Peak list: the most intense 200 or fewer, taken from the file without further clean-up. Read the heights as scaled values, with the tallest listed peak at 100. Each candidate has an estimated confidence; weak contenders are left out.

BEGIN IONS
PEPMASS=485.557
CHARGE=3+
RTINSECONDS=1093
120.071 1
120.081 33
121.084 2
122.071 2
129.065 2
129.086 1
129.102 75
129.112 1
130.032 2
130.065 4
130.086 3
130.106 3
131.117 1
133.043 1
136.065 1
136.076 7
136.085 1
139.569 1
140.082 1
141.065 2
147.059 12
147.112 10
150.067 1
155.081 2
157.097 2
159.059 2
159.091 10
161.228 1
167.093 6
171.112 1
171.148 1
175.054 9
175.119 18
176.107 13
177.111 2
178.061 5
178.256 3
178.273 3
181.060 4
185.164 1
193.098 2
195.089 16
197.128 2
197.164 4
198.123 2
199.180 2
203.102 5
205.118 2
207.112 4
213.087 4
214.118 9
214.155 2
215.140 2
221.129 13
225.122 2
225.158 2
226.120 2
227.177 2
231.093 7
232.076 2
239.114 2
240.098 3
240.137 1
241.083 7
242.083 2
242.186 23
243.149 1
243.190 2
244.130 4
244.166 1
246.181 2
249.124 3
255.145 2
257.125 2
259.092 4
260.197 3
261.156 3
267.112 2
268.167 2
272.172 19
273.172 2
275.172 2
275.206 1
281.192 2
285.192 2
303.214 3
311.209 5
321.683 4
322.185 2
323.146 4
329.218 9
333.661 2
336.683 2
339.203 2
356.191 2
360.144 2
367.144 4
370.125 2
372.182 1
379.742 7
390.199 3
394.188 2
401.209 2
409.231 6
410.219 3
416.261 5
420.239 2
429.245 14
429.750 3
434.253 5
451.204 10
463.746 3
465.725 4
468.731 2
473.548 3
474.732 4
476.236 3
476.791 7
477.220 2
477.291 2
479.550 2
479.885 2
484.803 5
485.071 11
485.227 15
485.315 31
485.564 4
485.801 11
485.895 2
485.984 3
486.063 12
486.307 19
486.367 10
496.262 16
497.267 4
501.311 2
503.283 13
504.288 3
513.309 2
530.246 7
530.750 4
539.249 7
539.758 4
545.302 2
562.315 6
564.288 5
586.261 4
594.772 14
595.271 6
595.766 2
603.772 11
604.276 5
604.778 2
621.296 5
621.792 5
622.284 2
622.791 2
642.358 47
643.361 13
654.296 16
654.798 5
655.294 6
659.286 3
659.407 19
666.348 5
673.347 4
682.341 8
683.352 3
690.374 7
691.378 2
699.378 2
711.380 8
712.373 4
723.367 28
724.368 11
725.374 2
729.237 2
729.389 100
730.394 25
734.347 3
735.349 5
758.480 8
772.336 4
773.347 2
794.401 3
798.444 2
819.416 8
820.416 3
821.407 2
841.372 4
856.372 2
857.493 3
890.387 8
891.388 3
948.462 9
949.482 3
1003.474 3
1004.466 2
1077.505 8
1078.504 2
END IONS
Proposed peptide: FTEEEEQQMKR
Confidence in the match: 99%
Formula: C60H95N17O23S
Monoisotopic mass: 1453.6507 Da
Cleavages seen: 10 of 10
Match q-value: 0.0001
Organism: Mus musculus
Neutral mass: 1453.649 Da
Matched peaks: 120.08 (immonium F) | 175.12 (y1) | 654.30 (y10 2+) | 594.77 (y9-H2O 2+) | 221.13 (a2) | 603.77 (y9 2+) | 948.46 (y7) | 819.42 (y6) | 1077.51 (y8) | 539.25 (y8 2+) | 690.37 (y5) | 530.25 (y8-H2O 2+) | 655.29 (y10 2+ 2nd isotope) | 562.32 (y4) | 595.27 (y9-H2O 2+ isotope) | 654.80 (y10 2+ isotope) | 604.28 (y9 2+ isotope) | 434.25 (y3) | 474.73 (y7 2+) | 465.73 (y7-H2O 2+) | 530.75 (y8-H2O 2+ isotope) | 673.35 (y5-NH3) | 303.21 (y2) | 820.42 (y6 isotope) | 249.12 (b2) | 410.22 (y6 2+) | 479.55 (precursor-H2O 3+) | 1078.50 (y8 isotope) | 691.38 (y5 isotope) | 401.21 (y6-H2O 2+) | 360.14 (internal TEE) | 479.89 (precursor-H2O 3+ isotope) | 604.78 (y9 2+ 2nd isotope) | 121.08 (immonium F isotope)

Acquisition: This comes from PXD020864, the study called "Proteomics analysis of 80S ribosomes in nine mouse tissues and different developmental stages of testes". Organism(s): Mus musculus. The sample: material: liver; time: adult; extract: 80S ribosome (monosome) proteins. Enzymatic digestion was performed using trypsin. Fragment spectra were generated by HCD and measured on Orbitrap Fusion Lumos.